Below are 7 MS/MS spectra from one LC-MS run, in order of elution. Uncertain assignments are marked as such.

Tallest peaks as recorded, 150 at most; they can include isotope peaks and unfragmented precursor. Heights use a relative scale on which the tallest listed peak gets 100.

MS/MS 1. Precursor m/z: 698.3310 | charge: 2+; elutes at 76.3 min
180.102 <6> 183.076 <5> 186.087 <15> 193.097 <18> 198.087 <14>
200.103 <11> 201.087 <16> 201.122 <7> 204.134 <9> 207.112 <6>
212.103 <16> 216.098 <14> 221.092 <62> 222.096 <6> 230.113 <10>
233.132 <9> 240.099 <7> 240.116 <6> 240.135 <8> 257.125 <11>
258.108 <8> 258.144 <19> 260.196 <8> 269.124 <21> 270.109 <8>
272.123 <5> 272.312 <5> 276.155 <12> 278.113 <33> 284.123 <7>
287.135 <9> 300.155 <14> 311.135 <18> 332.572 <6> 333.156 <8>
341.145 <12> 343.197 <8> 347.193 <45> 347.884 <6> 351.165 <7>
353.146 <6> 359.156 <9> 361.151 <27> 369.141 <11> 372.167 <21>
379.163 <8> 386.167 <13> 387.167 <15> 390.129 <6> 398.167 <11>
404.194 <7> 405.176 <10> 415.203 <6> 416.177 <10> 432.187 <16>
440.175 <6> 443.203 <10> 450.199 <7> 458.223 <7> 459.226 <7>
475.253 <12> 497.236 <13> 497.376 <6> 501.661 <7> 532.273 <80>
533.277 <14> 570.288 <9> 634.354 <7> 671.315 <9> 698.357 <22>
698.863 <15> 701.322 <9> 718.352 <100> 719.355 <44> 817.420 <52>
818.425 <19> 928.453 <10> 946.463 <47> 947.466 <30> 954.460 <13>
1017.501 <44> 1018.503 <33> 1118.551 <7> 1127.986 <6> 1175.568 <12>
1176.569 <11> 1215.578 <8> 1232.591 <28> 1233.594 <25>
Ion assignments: 183.076 int. AE-H2O, 186.087 int. GQ, 193.097 a2, 198.087 int. GGT-H2O, 200.103 int. QA, 201.087 int. AE, 212.103 int. GTA-H2O, 216.098 int. GGT, 221.092 b2, 222.096 b2 iso1, 230.113 int. GTA, 257.125 int. GQA, 258.144 y2-H2O, 276.155 y2, 278.113 b3, 287.135 int. GGTA, 300.155 int. AEV, 347.193 y3, 351.165 y6-NH3++, 359.156 int. GTAE, 361.151 b4-H2O, 372.167 int. WGQ, 379.163 b4, 386.167 int. GQAE, 432.187 b5-H2O, 443.203 int. WGQA, 450.199 b5, 458.223 y4-NH3, 475.253 y4, 532.273 y5, 533.277 y5 iso1, 701.322 y6-NH3, 718.352 y6, 719.355 y6 iso1, 817.420 y7, 818.425 y7 iso1, 928.453 y8-H2O, 946.463 y8, 947.466 y8 iso1, 1017.501 y9, 1018.503 y9 iso1, 1118.551 y10, 1175.568 y11, 1176.569 y11 iso1, 1232.591 y12, 1233.594 y12 iso1
Assignment: YGGTAEVWGQAEK
Reliability: 99%
Elemental formula: C62H90N16O21 | Mass error: +0.6 ppm | Order not shown by the fragments: E12-K13

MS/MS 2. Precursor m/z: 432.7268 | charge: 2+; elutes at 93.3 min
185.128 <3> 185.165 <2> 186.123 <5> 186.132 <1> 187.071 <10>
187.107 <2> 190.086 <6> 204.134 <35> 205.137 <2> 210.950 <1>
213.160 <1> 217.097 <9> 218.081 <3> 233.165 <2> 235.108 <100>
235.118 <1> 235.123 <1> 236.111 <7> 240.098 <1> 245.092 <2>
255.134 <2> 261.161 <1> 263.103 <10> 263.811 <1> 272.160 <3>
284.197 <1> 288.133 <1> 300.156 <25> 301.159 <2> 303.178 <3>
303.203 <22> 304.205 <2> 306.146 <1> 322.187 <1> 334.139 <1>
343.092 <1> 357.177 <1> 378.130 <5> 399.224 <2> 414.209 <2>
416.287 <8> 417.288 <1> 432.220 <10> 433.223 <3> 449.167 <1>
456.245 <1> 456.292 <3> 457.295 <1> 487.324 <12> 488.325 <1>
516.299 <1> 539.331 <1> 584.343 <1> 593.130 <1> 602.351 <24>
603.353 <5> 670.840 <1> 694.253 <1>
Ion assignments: 185.128 int. AL, 185.165 int. LV-CO, 186.123 y2-H2O, 187.071 int. DA, 187.107 y2-NH3, 204.134 y2, 205.137 y2 iso1, 213.160 int. LV, 235.108 a2, 236.111 a2 iso1, 245.092 b2-H2O, 263.103 b2, 284.197 int. ALV, 300.156 int. DAL, 301.159 int. DAL iso1, 303.203 y3, 304.205 y3 iso1, 334.139 int. FDA, 378.130 b3, 399.224 int. DALV, 416.287 y4, 417.288 y4 iso1, 449.167 b4, 487.324 y5, 488.325 y5 iso1, 584.343 y6-H2O, 602.351 y6, 603.353 y6 iso1
Assignment: DFDALVGK
Reliability: 99%
Elemental formula: C39H61N9O13 | Mass error: +0.2 ppm | Order not shown by the fragments: D1-F2, G7-K8

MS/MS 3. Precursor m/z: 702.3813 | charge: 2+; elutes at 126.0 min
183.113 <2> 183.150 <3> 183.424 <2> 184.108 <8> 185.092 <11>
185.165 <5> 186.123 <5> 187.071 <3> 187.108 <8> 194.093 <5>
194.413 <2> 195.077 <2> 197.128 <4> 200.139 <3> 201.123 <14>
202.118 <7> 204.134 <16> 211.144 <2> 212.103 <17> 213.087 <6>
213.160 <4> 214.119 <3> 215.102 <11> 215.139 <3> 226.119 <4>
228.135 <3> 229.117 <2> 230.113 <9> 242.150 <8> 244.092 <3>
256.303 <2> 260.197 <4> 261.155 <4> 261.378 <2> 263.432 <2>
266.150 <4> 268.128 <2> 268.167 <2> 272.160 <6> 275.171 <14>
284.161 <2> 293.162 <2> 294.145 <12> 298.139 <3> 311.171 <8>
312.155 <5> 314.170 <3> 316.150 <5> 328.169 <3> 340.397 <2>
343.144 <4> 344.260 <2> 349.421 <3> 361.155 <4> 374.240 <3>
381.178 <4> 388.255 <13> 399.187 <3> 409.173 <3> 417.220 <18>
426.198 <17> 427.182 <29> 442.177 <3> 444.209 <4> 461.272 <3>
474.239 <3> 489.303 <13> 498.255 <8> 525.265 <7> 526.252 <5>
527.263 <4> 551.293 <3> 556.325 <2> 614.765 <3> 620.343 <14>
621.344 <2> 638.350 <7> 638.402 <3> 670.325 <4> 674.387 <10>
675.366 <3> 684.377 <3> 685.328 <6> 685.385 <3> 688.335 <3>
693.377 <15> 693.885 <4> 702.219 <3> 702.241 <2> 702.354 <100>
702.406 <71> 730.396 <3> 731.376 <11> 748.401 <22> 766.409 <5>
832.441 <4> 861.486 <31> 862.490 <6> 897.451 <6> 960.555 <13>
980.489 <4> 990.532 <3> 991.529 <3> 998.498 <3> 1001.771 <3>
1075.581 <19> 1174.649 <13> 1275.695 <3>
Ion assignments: 183.113 int. TV-H2O, 185.165 int. VI-CO, 186.123 y2-H2O, 187.108 y2-NH3, 197.128 int. TL-H2O, 201.123 int. TV, 202.118 a2, 204.134 y2, 212.103 b2-H2O, 213.087 b2-NH3, 213.160 int. VI, 215.102 int. VD, 215.139 int. TL, 230.113 b2, 242.150 int. IQ, 275.171 y3, 298.139 int. TVD-H2O, 311.171 b3-H2O, 312.155 b3-NH3, 314.170 int. VDV, 316.150 int. TVD, 343.144 int. QMT-H2O, 361.155 int. QMT, 388.255 y4, 426.198 b4-H2O, 427.182 b4-NH3, 444.209 b4, 474.239 int. IQMT, 489.303 y5, 525.265 b5-H2O, 526.252 b5-NH3, 620.343 y6, 621.344 y6 iso1, 638.350 y12++, 693.377 p-H2O++, 730.396 y7-H2O, 731.376 y7-NH3, 748.401 y7, 766.409 b7-H2O, 861.486 y8, 862.490 y8 iso1, 897.451 b8-H2O, 960.555 y9, 998.498 b9-H2O, 1075.581 y10, 1174.649 y11, 1275.695 y12
Assignment: QTVDVIQMTLAGK
Reliability: 99%
Elemental formula: C60H106N16O20S | Mass error: -0.7 ppm | Order not shown by the fragments: G12-K13

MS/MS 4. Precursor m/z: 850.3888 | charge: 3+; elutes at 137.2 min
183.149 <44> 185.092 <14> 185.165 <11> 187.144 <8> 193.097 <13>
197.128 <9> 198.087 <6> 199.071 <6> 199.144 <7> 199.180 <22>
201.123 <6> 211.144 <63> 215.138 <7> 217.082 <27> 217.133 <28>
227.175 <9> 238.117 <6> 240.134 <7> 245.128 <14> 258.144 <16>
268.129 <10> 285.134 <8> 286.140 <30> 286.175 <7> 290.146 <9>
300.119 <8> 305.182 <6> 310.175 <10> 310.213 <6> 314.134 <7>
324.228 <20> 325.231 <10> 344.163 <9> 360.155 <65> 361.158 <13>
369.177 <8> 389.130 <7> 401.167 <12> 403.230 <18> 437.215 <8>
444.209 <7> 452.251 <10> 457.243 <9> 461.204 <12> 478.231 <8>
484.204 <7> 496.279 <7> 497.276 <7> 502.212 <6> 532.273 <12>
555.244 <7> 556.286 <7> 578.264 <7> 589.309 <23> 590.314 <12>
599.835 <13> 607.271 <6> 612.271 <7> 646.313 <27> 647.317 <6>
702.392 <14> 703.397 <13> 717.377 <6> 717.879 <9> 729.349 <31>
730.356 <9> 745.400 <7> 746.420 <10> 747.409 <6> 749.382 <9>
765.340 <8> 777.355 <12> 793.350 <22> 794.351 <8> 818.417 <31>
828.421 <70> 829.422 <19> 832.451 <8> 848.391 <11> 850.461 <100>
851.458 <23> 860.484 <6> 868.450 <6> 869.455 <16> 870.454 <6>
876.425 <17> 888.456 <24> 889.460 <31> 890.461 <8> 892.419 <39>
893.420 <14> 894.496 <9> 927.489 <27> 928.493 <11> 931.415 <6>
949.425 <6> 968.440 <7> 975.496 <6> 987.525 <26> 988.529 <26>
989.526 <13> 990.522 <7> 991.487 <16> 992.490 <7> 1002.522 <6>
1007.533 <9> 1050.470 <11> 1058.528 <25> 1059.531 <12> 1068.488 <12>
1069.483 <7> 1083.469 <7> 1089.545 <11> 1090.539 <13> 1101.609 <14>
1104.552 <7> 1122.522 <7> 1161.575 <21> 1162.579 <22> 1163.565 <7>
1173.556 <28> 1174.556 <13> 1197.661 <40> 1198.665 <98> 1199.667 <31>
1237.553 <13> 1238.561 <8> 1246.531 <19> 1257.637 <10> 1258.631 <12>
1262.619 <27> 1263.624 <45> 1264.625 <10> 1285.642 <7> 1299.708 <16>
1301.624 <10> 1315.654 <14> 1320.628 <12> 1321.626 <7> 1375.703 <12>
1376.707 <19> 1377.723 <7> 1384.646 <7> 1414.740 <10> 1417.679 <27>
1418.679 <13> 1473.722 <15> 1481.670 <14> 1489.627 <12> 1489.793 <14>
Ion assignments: 193.097 a2, 290.146 y2, 403.230 y3, 461.204 b4-NH3, 478.231 b4, 532.273 y4, 607.271 b5, 646.313 y5, 647.317 y5 iso1, 729.349 y6-CH4SO, 730.356 y6-CH4SO iso1, 765.340 b7, 793.350 y6, 794.351 y6 iso1, 828.421 y7-CH4SO, 829.422 y7-CH4SO iso1, 892.419 y7, 893.420 y7 iso1, 927.489 y8-CH4SO, 928.493 y8-CH4SO iso1, 949.425 b9-H2O, 991.487 y8, 992.490 y8 iso1, 1050.470 b10-H2O, 1058.528 y9-CH4SO, 1059.531 y9-CH4SO iso1, 1068.488 b10, 1069.483 b10 iso1, 1122.522 y9, 1173.556 y10-CH4SO, 1174.556 y10-CH4SO iso1, 1237.553 y10, 1238.561 y10 iso1, 1320.628 y11-CH4SO, 1321.626 y11-CH4SO iso1, 1417.679 y12-CH4SO, 1418.679 y12-CH4SO iso1, 1481.670 y12
Assignment: GYKEEGTTTTPFDMVVM[Oxidation]NELDR
Reliability: 90%
Elemental formula: C108H169N27O40S2 | Mass error: -0.6 ppm | Order not shown by the fragments: G1-E4, G6-T7, P11-F12, D21-R22

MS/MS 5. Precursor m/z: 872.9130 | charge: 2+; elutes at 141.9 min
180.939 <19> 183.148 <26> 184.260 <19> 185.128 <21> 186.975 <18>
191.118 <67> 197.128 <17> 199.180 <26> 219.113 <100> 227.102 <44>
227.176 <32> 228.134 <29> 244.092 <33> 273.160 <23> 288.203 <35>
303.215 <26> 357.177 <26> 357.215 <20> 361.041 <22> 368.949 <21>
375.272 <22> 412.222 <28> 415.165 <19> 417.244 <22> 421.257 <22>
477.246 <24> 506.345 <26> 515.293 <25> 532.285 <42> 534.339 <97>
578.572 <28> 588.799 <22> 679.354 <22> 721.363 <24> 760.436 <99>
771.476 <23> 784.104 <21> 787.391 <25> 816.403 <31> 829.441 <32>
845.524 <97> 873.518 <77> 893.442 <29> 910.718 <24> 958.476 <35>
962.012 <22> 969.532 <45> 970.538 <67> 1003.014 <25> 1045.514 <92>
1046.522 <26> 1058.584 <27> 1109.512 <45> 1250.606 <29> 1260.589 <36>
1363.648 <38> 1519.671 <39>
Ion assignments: 191.118 a2, 219.113 b2, 288.203 y2, 417.244 y3, 829.441 y7-CH4SO, 893.442 y7, 1045.514 y9-CH4SO, 1046.522 y9-CH4SO iso1, 1109.512 y9, 1363.648 y12-CH4SO
Assignment: FAVNGFSESLM[Oxidation]EELR
Reliability: 90%
Elemental formula: C76H117N19O26S | Mass error: -1.3 ppm | Order not shown by the fragments: F1-A2, V3-F6, S7-E8, S9-E12, L14-R15

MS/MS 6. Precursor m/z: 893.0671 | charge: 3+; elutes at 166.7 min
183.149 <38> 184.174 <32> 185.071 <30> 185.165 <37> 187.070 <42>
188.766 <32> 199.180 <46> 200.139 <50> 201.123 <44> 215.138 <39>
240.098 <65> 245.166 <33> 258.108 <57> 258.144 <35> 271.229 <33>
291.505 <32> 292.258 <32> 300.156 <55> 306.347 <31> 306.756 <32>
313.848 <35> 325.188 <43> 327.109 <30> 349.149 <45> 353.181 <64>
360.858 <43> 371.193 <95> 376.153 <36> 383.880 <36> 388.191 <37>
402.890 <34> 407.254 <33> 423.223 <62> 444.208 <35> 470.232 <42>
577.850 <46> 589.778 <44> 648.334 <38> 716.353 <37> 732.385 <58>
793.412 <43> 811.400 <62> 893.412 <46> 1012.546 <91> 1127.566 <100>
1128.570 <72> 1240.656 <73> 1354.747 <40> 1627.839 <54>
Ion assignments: 258.144 y2-H2O, 300.156 b3, 353.181 b4-H2O, 371.193 b4, 423.223 y3, 648.334 y6-CH4SO, 811.400 y7
Assignment: AIDAMKEVEAMGM[Oxidation]TGDEAVM[Oxidation]AAFEK
Reliability: 25%
Could also be: AIDAMKEVEAM[Oxidation]GMTGDEAVM[Oxidation]AAFEK (25%)
Same sequence; the site is what is uncertain.

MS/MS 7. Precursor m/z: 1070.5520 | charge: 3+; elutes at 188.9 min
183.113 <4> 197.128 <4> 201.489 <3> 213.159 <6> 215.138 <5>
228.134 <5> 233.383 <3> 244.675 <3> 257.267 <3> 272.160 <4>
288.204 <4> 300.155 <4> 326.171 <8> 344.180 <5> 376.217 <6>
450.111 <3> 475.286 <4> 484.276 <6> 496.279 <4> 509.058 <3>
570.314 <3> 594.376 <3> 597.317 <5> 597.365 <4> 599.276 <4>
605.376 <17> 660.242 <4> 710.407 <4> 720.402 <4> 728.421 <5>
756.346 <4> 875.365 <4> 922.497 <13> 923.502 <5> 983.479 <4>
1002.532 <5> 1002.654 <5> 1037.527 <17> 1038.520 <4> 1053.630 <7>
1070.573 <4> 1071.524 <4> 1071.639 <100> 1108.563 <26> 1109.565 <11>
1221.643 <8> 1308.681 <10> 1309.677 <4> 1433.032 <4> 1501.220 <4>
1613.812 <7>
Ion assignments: 197.128 b2-H2O, 215.138 b2, 228.134 int. IN, 272.160 int. LTG, 288.204 y2, 300.155 int. LAD, 326.171 b3-H2O, 344.180 b3, 597.317 b6-H2O, 605.376 y5, 710.407 b7-H2O, 720.402 y6, 728.421 b7, 922.497 y8, 923.502 y8 iso1, 1037.527 y9, 1108.563 y10, 1109.565 y10 iso1, 1221.643 y11, 1308.681 y12, 1309.677 y12 iso1, 1613.812 y15
Assignment: LTELTGILADNDINISAFSIADTTDFGILR
Reliability: 90%
Elemental formula: C142H229N35O49 | Mass error: -5.0 ppm | Order not shown by the fragments: L1-T2, L4-I7, L8-I15, S16-F18, F26-I28, L29-R30

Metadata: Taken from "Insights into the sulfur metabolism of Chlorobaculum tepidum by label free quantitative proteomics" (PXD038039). The biological material was derived from Chlorobaculum tepidum TLS. Sample details: material: whole cell lysate; time: 20 hours post incubation. The protease used was trypsin. Tandem mass spectra were obtained by HCD.